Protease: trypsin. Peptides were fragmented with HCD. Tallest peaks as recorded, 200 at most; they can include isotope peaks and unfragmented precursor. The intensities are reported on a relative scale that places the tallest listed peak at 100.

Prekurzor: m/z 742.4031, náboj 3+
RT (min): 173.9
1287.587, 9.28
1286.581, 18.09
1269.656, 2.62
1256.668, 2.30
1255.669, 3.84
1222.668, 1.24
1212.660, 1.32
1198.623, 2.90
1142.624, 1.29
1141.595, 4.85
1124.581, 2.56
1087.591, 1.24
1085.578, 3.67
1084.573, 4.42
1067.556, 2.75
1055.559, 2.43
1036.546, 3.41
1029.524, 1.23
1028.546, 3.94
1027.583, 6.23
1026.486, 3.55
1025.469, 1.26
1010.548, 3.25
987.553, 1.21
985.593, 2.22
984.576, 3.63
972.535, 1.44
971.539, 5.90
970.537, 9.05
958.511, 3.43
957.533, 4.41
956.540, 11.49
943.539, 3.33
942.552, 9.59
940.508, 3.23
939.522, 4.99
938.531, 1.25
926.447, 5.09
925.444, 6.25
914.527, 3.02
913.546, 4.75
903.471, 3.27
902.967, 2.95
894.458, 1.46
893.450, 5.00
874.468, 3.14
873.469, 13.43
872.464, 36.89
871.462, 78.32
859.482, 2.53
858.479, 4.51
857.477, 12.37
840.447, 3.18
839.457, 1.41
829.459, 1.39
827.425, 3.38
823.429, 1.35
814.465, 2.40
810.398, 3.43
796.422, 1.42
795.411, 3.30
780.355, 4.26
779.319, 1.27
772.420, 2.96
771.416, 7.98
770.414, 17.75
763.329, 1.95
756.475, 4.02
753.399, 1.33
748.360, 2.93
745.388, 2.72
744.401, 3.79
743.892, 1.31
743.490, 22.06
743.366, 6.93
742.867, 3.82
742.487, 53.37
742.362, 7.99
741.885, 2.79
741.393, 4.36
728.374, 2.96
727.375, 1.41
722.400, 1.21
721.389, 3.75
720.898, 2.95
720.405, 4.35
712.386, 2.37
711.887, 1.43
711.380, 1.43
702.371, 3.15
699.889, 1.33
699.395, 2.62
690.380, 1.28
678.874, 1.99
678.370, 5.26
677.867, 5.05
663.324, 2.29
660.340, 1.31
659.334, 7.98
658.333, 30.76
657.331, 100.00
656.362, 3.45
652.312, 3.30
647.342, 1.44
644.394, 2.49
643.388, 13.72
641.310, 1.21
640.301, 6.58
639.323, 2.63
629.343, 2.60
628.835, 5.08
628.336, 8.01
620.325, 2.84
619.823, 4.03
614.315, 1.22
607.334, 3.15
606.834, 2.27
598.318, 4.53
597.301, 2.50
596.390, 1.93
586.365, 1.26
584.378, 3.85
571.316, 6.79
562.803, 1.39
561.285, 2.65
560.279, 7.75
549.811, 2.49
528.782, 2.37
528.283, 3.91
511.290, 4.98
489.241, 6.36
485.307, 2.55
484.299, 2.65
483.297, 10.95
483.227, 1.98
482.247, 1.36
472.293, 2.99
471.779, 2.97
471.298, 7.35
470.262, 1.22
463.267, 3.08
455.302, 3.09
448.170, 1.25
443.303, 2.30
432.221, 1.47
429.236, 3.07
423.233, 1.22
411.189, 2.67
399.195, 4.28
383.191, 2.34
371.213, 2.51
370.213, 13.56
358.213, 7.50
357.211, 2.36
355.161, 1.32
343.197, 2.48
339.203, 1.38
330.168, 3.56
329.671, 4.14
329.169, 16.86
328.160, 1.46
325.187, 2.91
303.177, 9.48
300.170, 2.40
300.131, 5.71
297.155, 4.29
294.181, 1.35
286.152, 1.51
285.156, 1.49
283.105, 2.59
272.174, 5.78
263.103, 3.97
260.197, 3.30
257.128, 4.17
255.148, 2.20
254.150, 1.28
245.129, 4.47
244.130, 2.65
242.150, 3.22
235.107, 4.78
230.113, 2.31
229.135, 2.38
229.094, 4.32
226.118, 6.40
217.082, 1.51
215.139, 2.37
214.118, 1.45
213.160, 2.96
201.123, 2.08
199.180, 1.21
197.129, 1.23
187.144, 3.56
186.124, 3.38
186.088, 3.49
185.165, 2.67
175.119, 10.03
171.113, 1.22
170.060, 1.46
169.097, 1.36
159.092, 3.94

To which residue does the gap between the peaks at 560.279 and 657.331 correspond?
With a residue mass of 97.053, proline (P) matches the gap of 97.052.

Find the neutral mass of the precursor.
Result 2224.187 Da; calc: (m/z − 1.00728) × 3.

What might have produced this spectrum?
[+43.0058]-DKLKSELVANNVTLPAGEQR
Assignment confidence: very high
Could also be: none

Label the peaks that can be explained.
PA internal at 169.10, VA internal at 171.11, y1 at 175.12, LV-CO internal at 185.17, AN internal at 186.09, NV-CO internal at 186.12, TL-CO internal at 187.14, TL-H2O internal at 197.13, VT internal at 201.12, LV internal at 213.16, NV internal at 214.12, TL internal at 215.14, SE internal at 217.08, PAG internal at 226.12, NN internal at 229.09, y4++ at 245.13, VAN internal at 285.16, y2-NH3 at 286.15, ANN internal at 300.13, y2 at 303.18, NNV internal at 328.16, y6++ at 329.17, y6++ iso1 at 329.67, SEL internal at 330.17, LPAG internal at 339.20, PAGE internal at 355.16, b3-NH3 at 383.19, b7++ at 429.24, y3 at 432.22, b8-NH3++ at 470.26, y4 at 489.24, b4-NH3 at 511.29, y5 at 560.28, y5 iso1 at 561.29, b10-NH3++ at 562.80, b10++ at 571.32, b5-NH3 at 598.32, b11-NH3++ at 619.82, b11-NH3++ iso1 at 620.33, b11++ at 628.34, b11++ iso1 at 628.84, y6-H2O at 639.32, y6-NH3 at 640.30, y6-NH3 iso1 at 641.31, y6 at 657.33, y6 iso1 at 658.33, y6 iso2 at 659.33, y6 iso3 at 660.34, b12++ at 677.87, b12++ iso1 at 678.37, b12++ iso2 at 678.87, y7 at 770.41, y7 iso1 at 771.42, y7 iso2 at 772.42, b7-H2O at 839.46, b7-NH3 at 840.45, b7 at 857.48, b7 iso1 at 858.48, b7 iso2 at 859.48, y8 at 871.46, y8 iso1 at 872.46, y8 iso2 at 873.47, y8 iso3 at 874.47, b8-H2O at 938.53, b8-NH3 at 939.52, b8 at 956.54, y9 at 970.54, y9 iso1 at 971.54, y9 iso2 at 972.54, b9-NH3 at 1010.55, b9 at 1027.58, y10-NH3 at 1067.56, y10 at 1084.57, y10 iso1 at 1085.58, b10-NH3 at 1124.58, y11 at 1198.62, b11 at 1255.67, b11 iso1 at 1256.67, y12 at 1269.66

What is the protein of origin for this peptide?
Lamina-associated polypeptide 2, isoform alpha (TMPO, P42166), residues 14 to 33.